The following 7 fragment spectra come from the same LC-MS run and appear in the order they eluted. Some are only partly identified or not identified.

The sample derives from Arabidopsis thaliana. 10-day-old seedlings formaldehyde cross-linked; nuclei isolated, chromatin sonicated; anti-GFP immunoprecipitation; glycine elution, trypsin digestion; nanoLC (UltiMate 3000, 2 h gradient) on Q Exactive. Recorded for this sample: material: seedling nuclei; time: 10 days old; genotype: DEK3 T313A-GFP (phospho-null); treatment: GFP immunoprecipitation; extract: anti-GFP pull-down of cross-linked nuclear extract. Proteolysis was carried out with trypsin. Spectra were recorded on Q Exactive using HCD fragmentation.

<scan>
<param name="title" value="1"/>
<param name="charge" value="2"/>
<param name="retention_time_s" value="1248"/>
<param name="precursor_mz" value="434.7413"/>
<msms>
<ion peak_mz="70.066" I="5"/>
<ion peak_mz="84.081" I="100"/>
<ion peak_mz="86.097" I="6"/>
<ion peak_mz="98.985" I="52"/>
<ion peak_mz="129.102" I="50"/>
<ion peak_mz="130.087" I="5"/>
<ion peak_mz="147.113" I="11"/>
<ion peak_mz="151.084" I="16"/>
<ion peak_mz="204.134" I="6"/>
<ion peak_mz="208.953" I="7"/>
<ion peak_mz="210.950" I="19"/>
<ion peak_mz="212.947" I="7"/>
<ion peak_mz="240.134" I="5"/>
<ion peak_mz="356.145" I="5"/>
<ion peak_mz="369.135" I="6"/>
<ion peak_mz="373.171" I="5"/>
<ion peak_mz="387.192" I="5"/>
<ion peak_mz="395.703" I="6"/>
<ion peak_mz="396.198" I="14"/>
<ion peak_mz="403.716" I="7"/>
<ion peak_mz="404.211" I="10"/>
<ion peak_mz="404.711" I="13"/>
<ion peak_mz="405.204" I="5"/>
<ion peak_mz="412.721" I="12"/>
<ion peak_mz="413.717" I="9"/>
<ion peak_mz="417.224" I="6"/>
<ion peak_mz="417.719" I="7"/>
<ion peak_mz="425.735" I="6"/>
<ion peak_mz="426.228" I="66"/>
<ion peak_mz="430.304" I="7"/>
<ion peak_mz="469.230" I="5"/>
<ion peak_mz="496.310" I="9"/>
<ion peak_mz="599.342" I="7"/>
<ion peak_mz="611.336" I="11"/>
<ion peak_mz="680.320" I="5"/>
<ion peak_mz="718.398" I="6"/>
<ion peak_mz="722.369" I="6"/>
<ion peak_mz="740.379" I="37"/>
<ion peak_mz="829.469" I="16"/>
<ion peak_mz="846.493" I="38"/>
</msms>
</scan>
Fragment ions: no ion series assigned
First choice: not identified
Neutral mass: 867.468 Da

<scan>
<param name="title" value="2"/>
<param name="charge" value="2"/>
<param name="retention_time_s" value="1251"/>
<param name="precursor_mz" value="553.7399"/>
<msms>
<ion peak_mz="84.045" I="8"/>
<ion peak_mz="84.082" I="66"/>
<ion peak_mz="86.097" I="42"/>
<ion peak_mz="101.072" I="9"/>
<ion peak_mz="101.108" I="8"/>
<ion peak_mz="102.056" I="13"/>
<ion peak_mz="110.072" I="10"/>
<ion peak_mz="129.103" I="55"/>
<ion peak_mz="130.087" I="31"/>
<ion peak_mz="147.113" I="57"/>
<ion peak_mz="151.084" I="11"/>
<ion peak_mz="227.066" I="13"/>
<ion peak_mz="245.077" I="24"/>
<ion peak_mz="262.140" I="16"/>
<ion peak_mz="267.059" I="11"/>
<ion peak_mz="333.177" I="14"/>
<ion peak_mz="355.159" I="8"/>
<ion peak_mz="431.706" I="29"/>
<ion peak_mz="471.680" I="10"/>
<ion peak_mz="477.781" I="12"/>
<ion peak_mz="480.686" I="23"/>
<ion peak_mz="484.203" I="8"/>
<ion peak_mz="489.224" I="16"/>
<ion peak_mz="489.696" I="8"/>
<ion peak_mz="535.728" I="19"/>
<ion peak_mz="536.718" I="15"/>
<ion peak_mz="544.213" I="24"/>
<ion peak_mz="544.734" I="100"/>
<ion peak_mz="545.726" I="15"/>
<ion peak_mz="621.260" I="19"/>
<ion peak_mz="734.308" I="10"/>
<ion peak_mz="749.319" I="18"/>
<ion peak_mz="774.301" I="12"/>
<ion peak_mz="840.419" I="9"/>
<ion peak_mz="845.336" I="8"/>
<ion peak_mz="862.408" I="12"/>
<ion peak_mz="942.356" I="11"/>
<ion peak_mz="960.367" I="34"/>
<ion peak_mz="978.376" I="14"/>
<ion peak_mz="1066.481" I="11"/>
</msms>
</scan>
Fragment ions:
- 147.113: y1
- 262.140: y2
- 333.177: y3
- 484.203: y4
- 621.260: y5
- 749.319: y6
- 862.408: y7
- 431.706: y7^2
- 489.224: y8^2
- 245.077: b2
- 774.301: b6
- 845.336: b7
- 960.367: b8
- 480.686: b8^2
- 129.103: y1-H2O
- 130.087: y1-NH3
- 227.066: b2-H2O
- 942.356: b8-H2O
- 471.680: b8-H2O^2
- 102.056: a1
- 544.734: precursor-H2O^2
- 84.045: E-H2O immonium
- 84.082: K-NH3 immonium
- 86.097: L/I immonium
- 101.072: Q immonium
- 101.108: K immonium
- 110.072: H immonium
First choice: EDIQHEADK with a sodium ion in place of a proton (+21.982 Da); the site is not settled, probability 0.90
Neutral mass: 1105.465 Da

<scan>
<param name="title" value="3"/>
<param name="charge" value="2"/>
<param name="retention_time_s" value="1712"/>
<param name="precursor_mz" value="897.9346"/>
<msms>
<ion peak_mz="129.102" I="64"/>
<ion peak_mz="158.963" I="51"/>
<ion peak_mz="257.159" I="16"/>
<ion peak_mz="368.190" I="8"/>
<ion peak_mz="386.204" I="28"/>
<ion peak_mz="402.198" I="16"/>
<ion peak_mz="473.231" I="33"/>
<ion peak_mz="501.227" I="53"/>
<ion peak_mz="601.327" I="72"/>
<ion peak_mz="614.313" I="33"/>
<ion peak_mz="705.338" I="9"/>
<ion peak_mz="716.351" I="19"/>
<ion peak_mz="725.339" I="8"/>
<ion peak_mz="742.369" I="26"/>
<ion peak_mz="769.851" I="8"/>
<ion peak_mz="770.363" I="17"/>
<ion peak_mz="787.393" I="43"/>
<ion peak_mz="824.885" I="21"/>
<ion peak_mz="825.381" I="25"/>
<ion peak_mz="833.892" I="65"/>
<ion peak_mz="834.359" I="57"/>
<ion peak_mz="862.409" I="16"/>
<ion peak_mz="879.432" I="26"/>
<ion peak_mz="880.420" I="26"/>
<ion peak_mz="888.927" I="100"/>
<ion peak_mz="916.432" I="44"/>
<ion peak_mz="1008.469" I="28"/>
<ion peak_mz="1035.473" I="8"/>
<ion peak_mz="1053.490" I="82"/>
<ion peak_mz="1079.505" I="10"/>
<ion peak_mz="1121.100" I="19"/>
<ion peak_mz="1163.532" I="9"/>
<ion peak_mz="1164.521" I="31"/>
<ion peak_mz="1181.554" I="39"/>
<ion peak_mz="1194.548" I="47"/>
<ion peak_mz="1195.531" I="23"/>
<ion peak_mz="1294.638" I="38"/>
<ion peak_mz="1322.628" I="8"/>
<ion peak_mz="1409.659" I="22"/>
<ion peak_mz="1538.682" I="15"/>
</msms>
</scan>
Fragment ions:
- 402.198: y4
- 473.231: y5
- 601.327: y6
- 716.351: y7
- 787.393: y8
- 916.432: y9
- 1053.490: y10
- 1181.554: y11
- 1294.638: y12
- 1409.659: y13
- 705.338: y13^2
- 1538.682: y14
- 769.851: y14^2
- 833.892: y15^2
- 862.409: y16^2
- 257.159: b3
- 386.204: b4
- 501.227: b5
- 614.313: b6
- 742.369: b7
- 879.432: b8
- 1008.469: b9
- 1079.505: b10
- 1194.548: b11
- 1322.628: b12
- 824.885: b16^2
- 129.102: y1-H2O
- 770.363: y8-NH3
- 1035.473: y10-H2O
- 1163.532: y11-H2O
- 1164.521: y11-NH3
- 825.381: y15-NH3^2
- 368.190: b4-H2O
- 725.339: b7-NH3
- 888.927: precursor-H2O^2
First choice: AGKEDIQHEADKAN(-nh3)GTK, probability 0.70 / other, probability 0.30
Neutral mass: 1793.855 Da

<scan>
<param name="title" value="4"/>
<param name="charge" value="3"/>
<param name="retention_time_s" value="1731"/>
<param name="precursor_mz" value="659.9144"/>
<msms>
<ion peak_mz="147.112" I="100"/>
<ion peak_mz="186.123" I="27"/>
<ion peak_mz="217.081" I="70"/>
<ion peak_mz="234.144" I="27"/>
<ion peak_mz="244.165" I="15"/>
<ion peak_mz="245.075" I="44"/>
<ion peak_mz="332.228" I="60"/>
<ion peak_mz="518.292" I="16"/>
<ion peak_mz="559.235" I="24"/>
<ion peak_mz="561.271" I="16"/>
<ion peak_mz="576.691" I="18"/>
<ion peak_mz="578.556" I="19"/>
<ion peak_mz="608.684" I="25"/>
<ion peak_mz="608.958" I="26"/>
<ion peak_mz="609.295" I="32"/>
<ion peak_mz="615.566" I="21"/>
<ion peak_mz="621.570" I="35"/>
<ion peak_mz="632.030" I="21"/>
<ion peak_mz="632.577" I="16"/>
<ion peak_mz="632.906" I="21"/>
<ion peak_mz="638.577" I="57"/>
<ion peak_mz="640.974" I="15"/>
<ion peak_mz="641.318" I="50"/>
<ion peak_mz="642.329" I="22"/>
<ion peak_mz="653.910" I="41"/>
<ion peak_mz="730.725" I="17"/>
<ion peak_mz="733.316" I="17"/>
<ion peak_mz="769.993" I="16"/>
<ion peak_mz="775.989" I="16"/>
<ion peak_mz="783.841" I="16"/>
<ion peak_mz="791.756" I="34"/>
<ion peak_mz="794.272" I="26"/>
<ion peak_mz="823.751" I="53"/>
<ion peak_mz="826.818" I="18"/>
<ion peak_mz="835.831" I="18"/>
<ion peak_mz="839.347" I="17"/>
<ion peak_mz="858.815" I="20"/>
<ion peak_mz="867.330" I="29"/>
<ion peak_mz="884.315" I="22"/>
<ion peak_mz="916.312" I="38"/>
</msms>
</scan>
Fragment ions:
- 147.112: y1
- 332.228: y3
- 518.292: y5
- 867.330: y16^2
- 578.556: y16^3
- 621.570: y17^3
- 245.075: b2
- 916.312: b17^2
- 858.815: y16-NH3^2
- 217.081: a2
- 638.577: precursor-CH4SO^3
- 653.910: precursor-H2O^3
First choice: DEGQAEATNM(ox)DEDADGKK with a calcium ion in place of two protons (+37.947 Da) (unlocalised), probability 0.40 / other, probability 0.60
Neutral mass: 1976.721 Da

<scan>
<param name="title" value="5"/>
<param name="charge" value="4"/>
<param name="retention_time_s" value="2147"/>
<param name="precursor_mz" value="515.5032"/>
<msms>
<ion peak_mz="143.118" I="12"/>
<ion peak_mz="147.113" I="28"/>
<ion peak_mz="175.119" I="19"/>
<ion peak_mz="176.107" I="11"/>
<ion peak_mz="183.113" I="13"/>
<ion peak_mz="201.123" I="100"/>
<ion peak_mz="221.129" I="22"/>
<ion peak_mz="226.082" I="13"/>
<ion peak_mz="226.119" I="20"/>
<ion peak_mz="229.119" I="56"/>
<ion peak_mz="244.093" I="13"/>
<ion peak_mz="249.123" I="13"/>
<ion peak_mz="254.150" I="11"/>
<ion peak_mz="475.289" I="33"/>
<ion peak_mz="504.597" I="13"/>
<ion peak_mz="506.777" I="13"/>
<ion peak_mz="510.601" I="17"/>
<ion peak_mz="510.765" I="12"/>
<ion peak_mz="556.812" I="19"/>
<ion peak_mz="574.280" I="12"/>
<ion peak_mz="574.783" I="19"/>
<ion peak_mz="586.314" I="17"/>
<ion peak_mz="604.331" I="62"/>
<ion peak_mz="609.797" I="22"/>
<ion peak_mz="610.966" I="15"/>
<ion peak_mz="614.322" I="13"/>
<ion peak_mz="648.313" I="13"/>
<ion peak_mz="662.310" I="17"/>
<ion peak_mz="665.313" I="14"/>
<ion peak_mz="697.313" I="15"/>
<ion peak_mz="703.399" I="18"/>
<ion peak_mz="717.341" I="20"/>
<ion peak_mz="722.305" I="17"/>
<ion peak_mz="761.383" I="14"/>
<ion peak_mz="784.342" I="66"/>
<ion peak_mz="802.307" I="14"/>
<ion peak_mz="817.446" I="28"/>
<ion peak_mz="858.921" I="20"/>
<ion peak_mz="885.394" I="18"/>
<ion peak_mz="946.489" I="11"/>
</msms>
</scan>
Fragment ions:
- 147.113: y1
- 475.289: y4
- 604.331: y5
- 703.399: y6
- 817.446: y7
- 946.489: y8
- 858.921: y15^2
- 610.966: y16^3
- 229.119: b2
- 586.314: y5-H2O
- 784.342: b14-NH3^2
- 201.123: a2
- 226.082: internal-EN-H2O
- 244.093: internal-EN
First choice: VENGDENKQVENVEGK(me)EK, probability 0.15 / VENGDENKQVENVEGKE(me)K, probability 0.15 / other, probability 0.70
The site of the modification is ambiguous.
Neutral mass: 2057.984 Da

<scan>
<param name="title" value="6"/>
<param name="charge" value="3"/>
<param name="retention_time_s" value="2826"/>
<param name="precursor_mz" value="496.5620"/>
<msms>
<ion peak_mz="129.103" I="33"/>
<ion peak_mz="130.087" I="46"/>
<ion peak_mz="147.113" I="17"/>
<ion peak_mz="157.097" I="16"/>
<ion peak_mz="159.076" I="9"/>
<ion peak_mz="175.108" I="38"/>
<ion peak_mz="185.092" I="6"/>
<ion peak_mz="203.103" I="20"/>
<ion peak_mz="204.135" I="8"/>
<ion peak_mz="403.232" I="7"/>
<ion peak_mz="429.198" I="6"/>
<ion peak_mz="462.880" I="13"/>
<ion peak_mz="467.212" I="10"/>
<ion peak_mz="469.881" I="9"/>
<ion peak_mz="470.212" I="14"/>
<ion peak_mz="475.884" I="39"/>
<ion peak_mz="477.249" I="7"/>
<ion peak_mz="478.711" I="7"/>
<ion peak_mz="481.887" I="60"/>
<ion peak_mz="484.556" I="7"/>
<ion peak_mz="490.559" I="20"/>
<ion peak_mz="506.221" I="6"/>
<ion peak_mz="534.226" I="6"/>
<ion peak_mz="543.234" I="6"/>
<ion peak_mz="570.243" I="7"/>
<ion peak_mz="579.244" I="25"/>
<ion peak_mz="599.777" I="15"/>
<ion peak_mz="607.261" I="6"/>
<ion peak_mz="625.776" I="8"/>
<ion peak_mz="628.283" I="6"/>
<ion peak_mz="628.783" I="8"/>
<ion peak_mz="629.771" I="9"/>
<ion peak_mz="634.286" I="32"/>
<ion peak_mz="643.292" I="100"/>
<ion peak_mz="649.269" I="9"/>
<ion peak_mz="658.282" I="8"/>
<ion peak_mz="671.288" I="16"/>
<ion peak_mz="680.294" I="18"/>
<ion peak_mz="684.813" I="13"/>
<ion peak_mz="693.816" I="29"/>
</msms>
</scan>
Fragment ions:
- 147.113: y1
- 204.135: y2
- 477.249: y5
- 543.234: y10^2
- 599.777: y11^2
- 643.292: y12^2
- 429.198: y12^3
- 693.816: y13^2
- 462.880: y13^3
- 203.103: b2
- 506.221: b9^2
- 607.261: b11^2
- 671.288: b13^2
- 129.103: y1-H2O
- 130.087: y1-NH3
- 534.226: y10-H2O^2
- 634.286: y12-H2O^2
- 684.813: y13-H2O^2
- 185.092: b2-H2O
- 680.294: b6-H2O
- 175.108: a2
- 490.559: precursor-H2O^3
First choice: TTSLEKPSEAMAGK plus a calcium ion in place of two protons (+37.947 Da), site not determined, probability 0.90
Neutral mass: 1486.664 Da

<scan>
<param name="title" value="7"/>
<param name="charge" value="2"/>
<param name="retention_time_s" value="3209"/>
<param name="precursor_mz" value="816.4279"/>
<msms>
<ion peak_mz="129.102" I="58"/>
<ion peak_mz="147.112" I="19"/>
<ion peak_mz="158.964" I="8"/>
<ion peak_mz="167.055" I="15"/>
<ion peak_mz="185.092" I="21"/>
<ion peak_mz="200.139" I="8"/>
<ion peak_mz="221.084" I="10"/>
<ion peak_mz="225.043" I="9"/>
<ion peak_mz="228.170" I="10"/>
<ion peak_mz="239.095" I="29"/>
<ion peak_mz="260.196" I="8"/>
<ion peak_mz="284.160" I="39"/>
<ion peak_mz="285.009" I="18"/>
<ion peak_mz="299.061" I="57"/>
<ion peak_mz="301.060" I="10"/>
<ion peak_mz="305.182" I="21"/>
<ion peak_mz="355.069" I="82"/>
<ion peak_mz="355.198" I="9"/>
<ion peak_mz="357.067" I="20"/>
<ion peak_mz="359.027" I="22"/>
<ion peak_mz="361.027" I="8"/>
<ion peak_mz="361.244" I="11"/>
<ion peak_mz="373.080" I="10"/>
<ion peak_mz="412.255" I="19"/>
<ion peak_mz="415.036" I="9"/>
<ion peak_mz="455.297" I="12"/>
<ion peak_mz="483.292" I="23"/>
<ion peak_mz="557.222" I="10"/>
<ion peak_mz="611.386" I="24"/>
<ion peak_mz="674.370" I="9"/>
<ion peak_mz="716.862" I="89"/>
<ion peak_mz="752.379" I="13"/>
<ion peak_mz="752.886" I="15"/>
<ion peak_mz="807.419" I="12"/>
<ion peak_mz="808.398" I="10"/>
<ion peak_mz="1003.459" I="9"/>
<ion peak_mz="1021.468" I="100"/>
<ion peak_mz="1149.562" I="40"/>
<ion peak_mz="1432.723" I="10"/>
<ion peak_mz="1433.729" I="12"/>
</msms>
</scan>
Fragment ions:
- 147.112: y1
- 260.196: y2
- 361.244: y3
- 674.370: y6
- 1021.468: y9
- 1149.562: y10
- 1432.723: y13
- 716.862: y13^2
- 752.379: y14^2
- 200.139: b2
- 483.292: b5
- 611.386: b6
- 129.102: y1-H2O
- 1003.459: y9-H2O
- 455.297: a5
- 807.419: precursor-H2O^2
- 185.092: internal-AP[+15.9949]
- 228.170: internal-VK
- 284.160: internal-P[+15.9949]AV
- 355.198: internal-AP[+15.9949]AV
- 412.255: internal-P[+15.9949]AVK
- 752.886: y14^2 13C
- 1433.729: y13 13C
First choice: KAP[+15.9949]AVKPTC[+45.9877]PTDTLK, probability 0.40 / other, probability 0.60
Neutral mass: 1630.841 Da